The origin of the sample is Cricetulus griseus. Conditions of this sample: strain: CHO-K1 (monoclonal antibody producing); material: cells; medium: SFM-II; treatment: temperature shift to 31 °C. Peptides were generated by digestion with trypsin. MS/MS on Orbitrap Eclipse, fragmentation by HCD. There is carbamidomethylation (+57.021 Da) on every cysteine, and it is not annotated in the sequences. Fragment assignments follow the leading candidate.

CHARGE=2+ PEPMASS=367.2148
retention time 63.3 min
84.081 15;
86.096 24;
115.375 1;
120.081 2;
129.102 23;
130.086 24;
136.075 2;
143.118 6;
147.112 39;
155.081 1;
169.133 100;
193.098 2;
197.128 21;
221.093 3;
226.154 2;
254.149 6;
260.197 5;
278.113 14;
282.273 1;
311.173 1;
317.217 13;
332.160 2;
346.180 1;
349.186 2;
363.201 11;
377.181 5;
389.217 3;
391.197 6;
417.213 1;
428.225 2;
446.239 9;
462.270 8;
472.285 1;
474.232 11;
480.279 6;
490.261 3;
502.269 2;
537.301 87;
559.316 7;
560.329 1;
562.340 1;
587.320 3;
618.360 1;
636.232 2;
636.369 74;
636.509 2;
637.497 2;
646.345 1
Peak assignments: 147.112: y1, 86.096: Imm-L/I, 130.086: y1-17, 129.102: y1-18, 84.081: Imm-K-17, 317.217: y3, 474.232: b5, 446.239: a5, 260.197: y2, 587.320: b6, 417.213: b4, 346.180: b3
Putative peptide: MTLAGIK
Confidence: possible, 60%
Not ruled out: TLMGALK, unlikely, 20%; MSLAALK, unlikely, 15%
Neutral mass: 732.415 Da